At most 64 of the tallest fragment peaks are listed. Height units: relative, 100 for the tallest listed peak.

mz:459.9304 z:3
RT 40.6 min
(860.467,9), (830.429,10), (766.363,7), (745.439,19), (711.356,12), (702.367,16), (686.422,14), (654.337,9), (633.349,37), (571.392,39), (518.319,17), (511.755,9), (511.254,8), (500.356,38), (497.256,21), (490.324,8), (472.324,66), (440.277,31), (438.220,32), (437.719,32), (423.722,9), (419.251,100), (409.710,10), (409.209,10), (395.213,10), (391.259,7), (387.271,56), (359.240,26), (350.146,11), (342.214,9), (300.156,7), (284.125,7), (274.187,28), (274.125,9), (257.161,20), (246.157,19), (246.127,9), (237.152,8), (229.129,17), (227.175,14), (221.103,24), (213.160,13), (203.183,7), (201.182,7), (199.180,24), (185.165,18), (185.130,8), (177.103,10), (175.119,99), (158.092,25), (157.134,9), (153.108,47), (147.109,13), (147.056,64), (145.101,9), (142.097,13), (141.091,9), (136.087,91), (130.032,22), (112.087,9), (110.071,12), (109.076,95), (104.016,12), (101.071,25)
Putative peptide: [+304.2054]-NVDC[+71.0371]VLLAR (confidence 90%)
Mods: an iTRAQ 8-plex tag on the N-terminus and propionamide on C4
Elemental formula: C52[13C]7H104N17[15N]O17S
Theoretical neutral mass: 1376.7753 Da
Precursor mass error: -4.3 ppm
Intensity explained: 34%
Cleavages seen: 8 of 8
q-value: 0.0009
Fragment assignments: b_1 419.251, y_1 175.119, y_4 472.324, y_5 571.392, b_3 633.349, y_3 359.240, y_1-NH3 158.092, y_6 745.439, y_2 246.157, b_2 518.319, y_2-NH3 229.129, y_3-NH3 342.214, y_7 860.467, immonium R-NH3 112.087, a_2 490.324, a_1 391.259

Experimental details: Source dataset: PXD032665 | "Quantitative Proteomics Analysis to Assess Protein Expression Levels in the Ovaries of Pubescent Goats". The sample under study is from Capra hircus. Experimental condition: strain: Anhui white goat; material: ovary; itraq mix: prepubertal and pubertal ovaries. Peptides were generated by digestion with trypsin. What were the spectra measured on? Q Exactive HF.